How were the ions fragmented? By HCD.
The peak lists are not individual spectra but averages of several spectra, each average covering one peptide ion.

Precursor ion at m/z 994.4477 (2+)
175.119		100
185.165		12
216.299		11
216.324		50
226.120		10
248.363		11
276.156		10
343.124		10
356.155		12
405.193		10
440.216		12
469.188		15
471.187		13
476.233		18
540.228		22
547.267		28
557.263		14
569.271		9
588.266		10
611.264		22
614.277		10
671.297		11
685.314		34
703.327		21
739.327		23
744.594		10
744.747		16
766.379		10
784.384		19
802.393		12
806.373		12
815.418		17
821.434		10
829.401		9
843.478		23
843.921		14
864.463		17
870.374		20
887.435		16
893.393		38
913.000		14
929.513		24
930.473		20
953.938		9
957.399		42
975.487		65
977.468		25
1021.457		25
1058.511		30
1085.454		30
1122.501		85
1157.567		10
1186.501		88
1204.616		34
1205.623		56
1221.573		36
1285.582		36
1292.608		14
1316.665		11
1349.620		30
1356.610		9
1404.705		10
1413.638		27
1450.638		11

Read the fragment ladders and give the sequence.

Precursor: m/z 994.4477; charge: 2+; neutral mass: 1986.881 Da.

y ladder, starting at 19.018 for water plus a proton, read from the C-terminus:
y1 175.119: +156.101 = R
y3 469.188: +294.069 = possibly M(+15.99) + M(+15.99)
y4 540.228: +71.040 = A
y5 611.264: +71.036 = A
y6 739.327: +128.063 = Q
y7 870.374: +131.047 = M
y8 957.399: +87.025 = S
y9 1085.454: +128.055 = Q
y10 1186.501: +101.047 = T
y11 1285.582: +99.081 = V
y12 1356.610: +71.028 = A
y13 1413.638: +57.028 = G
Step from the last y ion to MH+: 574.25 = an unread stretch

b series from the N-terminal end, starting value H+ (1.007):
b(n) 703.327: +702.320 = an unread stretch
b(n) 802.393: +99.066 = V

These singly charged ions give only part of the sequence: (574.25 Da)GAVTQSMQAA(294.069 Da)R.

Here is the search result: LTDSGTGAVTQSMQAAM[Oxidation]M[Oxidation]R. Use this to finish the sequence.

Gap 574.25 -> LTDSGT (574.260)
Gap 294.069 -> M[Oxidation]M[Oxidation] (294.071)
Peptide mass: 1986.881 Da (calculated).

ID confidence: 0.99
Peak identities:
m/z 175.12: y1+
m/z 405.19: y3-CH4SO+
m/z 469.19: y3+
m/z 476.23: y4-CH4SO+
m/z 540.23: y4+
m/z 547.27: y5-CH4SO+
m/z 557.26: b6-H2O+
m/z 611.26: y5+
m/z 614.28: b7-H2O+
m/z 685.31: b8-H2O+
m/z 703.33: b8+
m/z 739.33: y6+
m/z 784.38: b9-H2O+
m/z 802.39: b9+
m/z 806.37: y7-CH4SO+
m/z 870.37: y7+
m/z 893.39: y8-CH4SO+
m/z 957.40: y8+
m/z 1021.46: y9-CH4SO+
m/z 1085.45: y9+
m/z 1122.50: y10-CH4SO+
m/z 1186.50: y10+
m/z 1221.57: y11-CH4SO+
m/z 1285.58: y11+
m/z 1292.61: y12-CH4SO+
m/z 1349.62: y13-CH4SO+
m/z 1356.61: y12+
m/z 1413.64: y13+